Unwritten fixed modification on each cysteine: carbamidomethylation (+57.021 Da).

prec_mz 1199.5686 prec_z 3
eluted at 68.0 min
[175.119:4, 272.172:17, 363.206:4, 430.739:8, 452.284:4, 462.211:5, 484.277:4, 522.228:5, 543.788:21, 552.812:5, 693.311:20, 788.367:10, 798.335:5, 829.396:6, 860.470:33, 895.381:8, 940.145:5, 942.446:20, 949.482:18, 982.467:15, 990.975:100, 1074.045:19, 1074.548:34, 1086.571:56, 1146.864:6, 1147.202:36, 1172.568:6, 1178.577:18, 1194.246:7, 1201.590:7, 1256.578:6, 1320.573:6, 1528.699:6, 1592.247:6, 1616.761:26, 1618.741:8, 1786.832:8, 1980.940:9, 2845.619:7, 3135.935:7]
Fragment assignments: [(175.12, "y_1"), (272.17, "y_2"), (430.74, "y_8^2"), (543.79, "y_10^2"), (829.40, "b_10"), (860.47, "y_8"), (942.45, "y_19^2"), (982.47, "y_20-NH3^2"), (990.98, "y_20^2"), (1086.57, "y_10"), (1201.59, "y_11"), (1592.25, "y_32^2"), (1616.76, "b_17"), (1618.74, "y_16"), (1786.83, "y_18"), (1980.94, "y_20")]
Leading candidate: ASPASGASSIKPEASQM[Oxidation]PPPAGGTSDDPEPSGPHLPR 90%
Elemental formula: C151H238N44O56S
Precursor error: -0.3 ppm
Explained intensity: 58%
Organism: Homo sapiens
Order taken from the database: A1-S5, G6-I10, K11-M17, P20-A21, G22-D26, P28-E29, P30-L35

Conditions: The sample was obtained from Homo sapiens. Protease: trypsin. Fragmentation | HCD.